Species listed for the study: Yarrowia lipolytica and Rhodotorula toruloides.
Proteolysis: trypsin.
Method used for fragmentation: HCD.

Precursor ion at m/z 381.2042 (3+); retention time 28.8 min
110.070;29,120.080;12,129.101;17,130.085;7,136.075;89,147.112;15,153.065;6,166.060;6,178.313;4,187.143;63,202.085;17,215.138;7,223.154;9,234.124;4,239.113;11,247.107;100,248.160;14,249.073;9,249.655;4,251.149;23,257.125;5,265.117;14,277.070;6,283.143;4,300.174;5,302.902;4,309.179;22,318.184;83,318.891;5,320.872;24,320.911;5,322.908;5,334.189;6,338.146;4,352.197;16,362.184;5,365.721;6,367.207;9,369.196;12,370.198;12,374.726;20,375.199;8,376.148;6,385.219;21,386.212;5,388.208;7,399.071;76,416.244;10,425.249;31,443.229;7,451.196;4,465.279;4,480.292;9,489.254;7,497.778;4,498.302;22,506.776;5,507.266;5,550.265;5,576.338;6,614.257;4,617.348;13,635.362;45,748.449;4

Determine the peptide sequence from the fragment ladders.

Precursor (3+) at m/z 381.2042: neutral mass 1140.591 Da.

y ladder as read from the C-terminus, with water plus a proton (19.018) as the base:
y1 147.112: +128.094 = K
y2 248.160: +101.048 = T
y3 385.219: +137.059 = H
y4 498.302: +113.083 = L/I
y5 635.362: +137.060 = H
y6 748.449: +113.087 = L/I
From the end of the y ladder to the whole peptide (MH+): 393.15 = a gap of unknown composition

From these steps alone: [gap 393.15]LHLHTK. Mass does not tell L from I, so L stands for either.

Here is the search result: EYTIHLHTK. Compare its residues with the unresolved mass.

393.15 = EYT (calculated 393.154)
Calculated mass 1140.593 Da; observed 1140.591 Da.

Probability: 99%
Explained peaks: 110.07 (H immonium), 129.10 (y1-H2O), 130.09 (y1-NH3), 136.08 (Y immonium), 147.11 (y1), 187.14 (int TI-CO), 215.14 (int TI), 223.15 (int IH-CO), 239.11 (int HT), 248.16 (y2), 249.66 (y4²⁺), 251.15 (int IH), 265.12 (a2), 309.18 (y5-H2O²⁺), 318.18 (y5²⁺), 334.19 (int TIH-H2O), 352.20 (int TIH), 365.72 (y6-H2O²⁺), 367.21 (y3-H2O), 374.73 (y6²⁺), 375.20 (parent-H2O³⁺), 376.15 (b3-H2O), 385.22 (y3), 388.21 (int HLH), 416.24 (y7-H2O²⁺), 425.25 (y7²⁺), 465.28 (int TIHL), 480.29 (y4-H2O), 489.25 (int HLHT), 497.78 (y8-H2O²⁺), 498.30 (y4), 506.78 (y8²⁺), 617.35 (y5-H2O), 635.36 (y5), 748.45 (y6)